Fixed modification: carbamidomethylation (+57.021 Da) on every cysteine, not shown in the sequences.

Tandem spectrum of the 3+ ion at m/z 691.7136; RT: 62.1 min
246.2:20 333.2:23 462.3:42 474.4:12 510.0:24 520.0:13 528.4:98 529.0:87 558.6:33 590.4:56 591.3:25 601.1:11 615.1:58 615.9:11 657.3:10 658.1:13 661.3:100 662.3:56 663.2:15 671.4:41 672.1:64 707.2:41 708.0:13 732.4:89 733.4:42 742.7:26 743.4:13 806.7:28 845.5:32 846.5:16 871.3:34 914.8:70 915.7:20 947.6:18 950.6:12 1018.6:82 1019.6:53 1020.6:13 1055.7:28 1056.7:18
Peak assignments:
* 246.2 = y2 +AR
* 333.2 = y3 +S
* 462.3 = y4 +E
* 590.4 = y5 +Q
* 661.3 = y6 +A
* 732.4 = y7 +A
* 845.5 = y8 +I
* 1055.7 = y10 +PL
* 528.4 = y10(2+)
* 947.6 = b9
* 474.4 = b9(2+)
* 1018.6 = b10 +A
* 510.0 = b10(2+)
* 558.6 = b11(2+) +P
* 615.1 = b12(2+) +L
* 671.4 = b13(2+) +I
* 707.2 = b14(2+) +A
* 742.7 = b15(2+) +A
* 806.7 = b16(2+) +Q
* 871.3 = b17(2+) +E
* 914.8 = b18(2+) +S
* 591.3 = y5+i
* 662.3 = y6+i
* 733.4 = y7+i
* 846.5 = y8+i
* 1019.6 = b10+i
* 1056.7 = y10+i
Assignment: AFADKLTEAAPLIAAQESAR
Reliability: 0.99
Chemical formula: C91H149N25O30 | Monoisotopic mass: 2072.0902 Da | Precursor mass error: +13.9 ppm | Backbone bonds with an ion: 10 of 19 | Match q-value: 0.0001 | Order taken from the database: A1-A9, A19-R20

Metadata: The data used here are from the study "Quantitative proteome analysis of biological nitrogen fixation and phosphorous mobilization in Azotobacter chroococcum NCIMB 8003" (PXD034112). Experimental condition: organism: Azotobacter chroococcum; strain: NCIMB 8003; material: cells. The proteins were cleaved with trypsin. Recorded with CID fragmentation (instrument: Orbitrap Fusion). Expect fragment mass errors of up to 0.5 m/z.